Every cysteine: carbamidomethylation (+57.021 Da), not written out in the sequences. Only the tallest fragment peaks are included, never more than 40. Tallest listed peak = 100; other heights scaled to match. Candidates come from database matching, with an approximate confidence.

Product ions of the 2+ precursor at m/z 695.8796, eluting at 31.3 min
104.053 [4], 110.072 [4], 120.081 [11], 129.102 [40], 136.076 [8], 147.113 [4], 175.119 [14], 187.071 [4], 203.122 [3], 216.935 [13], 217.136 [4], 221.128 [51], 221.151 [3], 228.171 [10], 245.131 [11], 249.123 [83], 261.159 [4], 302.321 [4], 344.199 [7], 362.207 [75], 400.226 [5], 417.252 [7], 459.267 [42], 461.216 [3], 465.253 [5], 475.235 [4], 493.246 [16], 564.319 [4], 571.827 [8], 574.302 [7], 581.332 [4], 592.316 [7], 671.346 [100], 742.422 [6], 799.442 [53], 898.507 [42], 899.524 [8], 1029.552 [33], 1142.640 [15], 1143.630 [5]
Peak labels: y1 at 175.119, y4 at 459.267, y6 at 671.346, y7 at 799.442, y7++ at 400.226, y8 at 898.507, y9 at 1029.552, y10 at 1142.640, y10++ at 571.827, b2 at 249.123, b3 at 362.207, b4 at 493.246, b5 at 592.316, b3-H2O at 344.199, b4-H2O at 475.235, a2 at 221.128, a4 at 465.253, a5 at 564.319, int(LM-CO) at 217.136, int(VK) at 228.171, int(LM) at 245.131, int(FL) at 261.159, imm M at 104.053, imm F at 120.081
ID: TFLMVKPDGVQR (secure)
Chemical formula: C62H103N17O17S
Precursor mass error: +0.6 ppm
Matched intensity: 83%
Observed mass: 1389.745 Da
Residues whose order the peaks leave open: T1-F2, P7-D8, G9-Q11

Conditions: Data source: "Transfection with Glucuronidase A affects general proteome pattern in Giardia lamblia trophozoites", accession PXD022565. Material from Giardia duodenalis assemblage B was analysed. Recorded for this sample: strain: WBC6; material: trophozoites; genotype: wild type (untransfected); medium: modified TYI-S-33. The protease used was trypsin. The peptide ions were fragmented by HCD; the mass spectrometer was Q Exactive HF.